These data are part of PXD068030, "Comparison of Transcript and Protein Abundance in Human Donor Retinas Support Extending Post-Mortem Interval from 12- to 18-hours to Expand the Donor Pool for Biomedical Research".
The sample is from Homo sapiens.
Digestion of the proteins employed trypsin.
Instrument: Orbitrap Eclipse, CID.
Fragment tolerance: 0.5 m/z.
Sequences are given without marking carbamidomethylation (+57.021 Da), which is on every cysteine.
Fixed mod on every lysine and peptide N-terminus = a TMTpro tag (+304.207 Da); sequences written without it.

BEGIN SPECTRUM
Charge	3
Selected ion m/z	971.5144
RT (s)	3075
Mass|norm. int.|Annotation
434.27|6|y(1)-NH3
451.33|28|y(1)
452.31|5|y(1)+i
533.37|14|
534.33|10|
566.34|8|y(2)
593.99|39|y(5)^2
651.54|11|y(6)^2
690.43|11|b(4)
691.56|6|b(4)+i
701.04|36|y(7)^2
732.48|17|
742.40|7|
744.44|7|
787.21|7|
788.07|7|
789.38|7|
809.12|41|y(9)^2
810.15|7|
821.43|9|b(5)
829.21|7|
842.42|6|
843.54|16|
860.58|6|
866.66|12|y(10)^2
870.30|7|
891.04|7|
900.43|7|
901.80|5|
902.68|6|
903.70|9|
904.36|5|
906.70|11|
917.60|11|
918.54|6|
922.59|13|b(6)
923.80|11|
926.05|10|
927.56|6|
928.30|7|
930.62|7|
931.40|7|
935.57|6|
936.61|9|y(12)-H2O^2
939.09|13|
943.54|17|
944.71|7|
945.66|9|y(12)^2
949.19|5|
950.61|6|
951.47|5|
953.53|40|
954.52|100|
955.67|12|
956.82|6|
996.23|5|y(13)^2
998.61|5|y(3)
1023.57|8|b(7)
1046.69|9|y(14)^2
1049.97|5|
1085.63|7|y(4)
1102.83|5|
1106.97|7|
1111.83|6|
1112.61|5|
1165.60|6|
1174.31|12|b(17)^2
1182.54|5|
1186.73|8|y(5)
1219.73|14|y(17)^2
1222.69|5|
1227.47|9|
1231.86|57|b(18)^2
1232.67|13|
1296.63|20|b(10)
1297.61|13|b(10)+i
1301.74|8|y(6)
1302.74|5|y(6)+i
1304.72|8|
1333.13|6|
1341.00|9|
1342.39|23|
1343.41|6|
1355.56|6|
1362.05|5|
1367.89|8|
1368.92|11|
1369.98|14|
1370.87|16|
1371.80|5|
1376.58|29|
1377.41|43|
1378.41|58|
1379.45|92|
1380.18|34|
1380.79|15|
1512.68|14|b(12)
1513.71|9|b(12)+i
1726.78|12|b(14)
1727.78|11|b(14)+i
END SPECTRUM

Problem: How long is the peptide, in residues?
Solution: Residues: 19.

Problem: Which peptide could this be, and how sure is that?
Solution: GLSQMTTSADTDVDTSKDK - very high, 99%

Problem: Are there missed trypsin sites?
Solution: Cleavage was missed after K17, for a total of 1.

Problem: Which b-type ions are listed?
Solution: b4, b5, b6, b7, b10, b12, b14, b17 and b18.